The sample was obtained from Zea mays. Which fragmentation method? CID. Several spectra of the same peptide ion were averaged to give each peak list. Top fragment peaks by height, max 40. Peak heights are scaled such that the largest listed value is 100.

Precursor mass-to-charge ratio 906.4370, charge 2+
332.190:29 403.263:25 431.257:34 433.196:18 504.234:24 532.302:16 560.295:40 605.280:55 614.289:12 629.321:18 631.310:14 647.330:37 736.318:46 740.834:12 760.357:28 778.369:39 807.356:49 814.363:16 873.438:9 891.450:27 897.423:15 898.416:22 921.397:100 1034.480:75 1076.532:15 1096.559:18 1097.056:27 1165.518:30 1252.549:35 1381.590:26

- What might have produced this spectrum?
  LAFVESMINAMTAEER
Est. probability: 0.99
Also possible: none found

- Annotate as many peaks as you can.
  433.196: y3, 504.234: y4, 605.280: y5, 736.318: y6, 807.356: y7, 921.397: y8, 1034.480: y9, 1165.518: y10, 1252.549: y11, 1381.590: y12, 740.834: y13 2+, 814.363: y14 2+, 332.190: b3, 431.257: b4, 560.295: b5, 647.330: b6, 778.369: b7, 891.450: b8, 1076.532: b10, 629.321: b6-H2O, 760.357: b7-H2O, 873.438: b8-H2O, 403.263: a4, 532.302: a5, 897.423: p-H2O 2+

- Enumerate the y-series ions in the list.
  y3, y4, y5, y6, y7, y8, y9, y10, y11, y12, y13 and y14.

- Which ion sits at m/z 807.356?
  That peak, m/z 807.356, is y7: the last 7 residues (AMTAEER), charge 1+.